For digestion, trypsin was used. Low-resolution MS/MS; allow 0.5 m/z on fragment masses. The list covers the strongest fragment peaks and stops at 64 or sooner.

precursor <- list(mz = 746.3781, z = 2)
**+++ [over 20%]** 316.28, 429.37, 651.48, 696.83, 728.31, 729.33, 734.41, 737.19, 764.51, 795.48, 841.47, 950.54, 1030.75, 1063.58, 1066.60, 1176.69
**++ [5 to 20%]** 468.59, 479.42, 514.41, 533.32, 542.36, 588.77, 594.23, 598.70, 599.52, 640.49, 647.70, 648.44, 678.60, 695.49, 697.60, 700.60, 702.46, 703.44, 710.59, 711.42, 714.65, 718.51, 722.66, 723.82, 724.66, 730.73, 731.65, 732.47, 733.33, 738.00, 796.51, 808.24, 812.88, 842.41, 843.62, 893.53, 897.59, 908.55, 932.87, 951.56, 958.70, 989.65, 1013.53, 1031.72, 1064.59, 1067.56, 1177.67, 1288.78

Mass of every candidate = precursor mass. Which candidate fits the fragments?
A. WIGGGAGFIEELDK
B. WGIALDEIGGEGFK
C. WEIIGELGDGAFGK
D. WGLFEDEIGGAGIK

Answer: C
Counting the matched b and y ions gives 4 for A, 3 for B, 17 for C and 0 for D.

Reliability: 0.99
Peak labels: y5 (479.42); y6 (594.23); y7 (651.48); y8 (764.51); y9 (893.53); y10 (950.54); y11 (1063.58); y12 (1176.69); y12^2+ (588.77); b2 (316.28); b3 (429.37); b4 (542.36); b5 (599.52); b6 (728.31); b7 (841.47); b9 (1013.53); b6-H2O (710.59); a4 (514.41); a6 (700.60); precursor-H2O^2+ (737.19); b7 M+1 (842.41); y10 M+1 (951.56); y11 M+1 (1064.59); y12 M+1 (1177.67)